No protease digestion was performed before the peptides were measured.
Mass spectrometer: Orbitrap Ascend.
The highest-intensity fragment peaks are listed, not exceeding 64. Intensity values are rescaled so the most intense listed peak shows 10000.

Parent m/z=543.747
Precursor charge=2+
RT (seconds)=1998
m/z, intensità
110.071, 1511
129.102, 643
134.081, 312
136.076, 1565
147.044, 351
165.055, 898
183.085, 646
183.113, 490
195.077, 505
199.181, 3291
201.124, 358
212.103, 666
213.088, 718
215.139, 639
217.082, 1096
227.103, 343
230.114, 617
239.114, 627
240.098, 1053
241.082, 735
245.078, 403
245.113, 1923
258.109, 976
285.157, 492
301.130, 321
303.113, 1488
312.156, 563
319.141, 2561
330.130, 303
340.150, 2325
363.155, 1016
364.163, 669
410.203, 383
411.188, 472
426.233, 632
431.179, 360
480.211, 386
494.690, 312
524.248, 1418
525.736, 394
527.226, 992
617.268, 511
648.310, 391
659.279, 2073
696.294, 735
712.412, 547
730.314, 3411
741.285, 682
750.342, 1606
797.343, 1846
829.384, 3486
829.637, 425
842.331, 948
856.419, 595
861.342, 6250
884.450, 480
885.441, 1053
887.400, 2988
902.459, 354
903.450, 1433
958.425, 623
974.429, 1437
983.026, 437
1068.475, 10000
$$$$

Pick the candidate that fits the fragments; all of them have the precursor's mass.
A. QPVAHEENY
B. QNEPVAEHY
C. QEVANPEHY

C, namely QEVANPEHY.

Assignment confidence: 99%
Matched peaks:
y2+: 319.14
y5+: 659.28
y6+: 730.31
y7+: 829.38
y8+: 958.43
b2+: 258.11
y2-H2O+: 301.13
y4-H2O+: 527.23
b2-H2O+: 240.10
b2-NH3+: 241.08
b3-NH3+: 340.15
b4-H2O+: 410.20
b4-NH3+: 411.19
b5-H2O+: 524.25
b7-H2O+: 750.34
b8-H2O+: 887.40
a2+: 230.11
internal VAN: 285.16
internal PEH: 364.16
imm H: 110.07
imm Y: 136.08